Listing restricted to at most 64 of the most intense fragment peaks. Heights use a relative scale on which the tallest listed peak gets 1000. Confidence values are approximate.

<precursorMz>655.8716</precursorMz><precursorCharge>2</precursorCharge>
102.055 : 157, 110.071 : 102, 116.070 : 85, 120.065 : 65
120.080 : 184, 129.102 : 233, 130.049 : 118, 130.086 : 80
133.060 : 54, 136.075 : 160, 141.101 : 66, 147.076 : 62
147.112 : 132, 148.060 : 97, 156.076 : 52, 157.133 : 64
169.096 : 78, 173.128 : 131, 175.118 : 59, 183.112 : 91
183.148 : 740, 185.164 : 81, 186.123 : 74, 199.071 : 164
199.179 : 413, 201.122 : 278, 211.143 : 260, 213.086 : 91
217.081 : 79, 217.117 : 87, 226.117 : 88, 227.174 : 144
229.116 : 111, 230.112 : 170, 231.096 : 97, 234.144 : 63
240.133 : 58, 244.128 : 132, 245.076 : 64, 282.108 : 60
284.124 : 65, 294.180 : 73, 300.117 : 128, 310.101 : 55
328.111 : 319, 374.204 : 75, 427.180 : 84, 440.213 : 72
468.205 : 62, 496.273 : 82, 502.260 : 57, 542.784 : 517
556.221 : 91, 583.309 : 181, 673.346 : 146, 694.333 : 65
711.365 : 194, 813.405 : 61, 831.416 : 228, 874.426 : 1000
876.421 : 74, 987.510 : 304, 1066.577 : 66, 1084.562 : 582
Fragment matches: y(1) +K 147.112 | y(2) +F 294.180 | y(4) +TT 496.273 | y(5) +S 583.309 | y(6) +Q 711.365 | y(7) +Y 874.426 | y(8) +I 987.510 | y(9) +P 1084.562 | y(9)^2 542.784 | b(2) +IL 227.174 | y(1)-H2O 129.102 | y(1)-NH3 130.086 | y(6)-NH3 694.333 | a(2) 199.179 | internal-LP-CO 183.148 | internal-LP 211.143 | internal-PIY 374.204 | internal-PIYQ 502.260 | imm. F 120.080 | imm. Y 136.075
First choice: ILPIYQSTTFK
Match probability: 99%
Formula: C63H99N13O17 | Error: +0.3 ppm | Bonds covered: 8 of 10 | Species: Blautia producta | Stretches of unproven order: none

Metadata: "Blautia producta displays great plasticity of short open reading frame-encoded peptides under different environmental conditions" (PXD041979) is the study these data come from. Source organism: Blautia producta ATCC 27340 = DSM 2950. enzyme=trypsin. MS2 fragmentation method: HCD.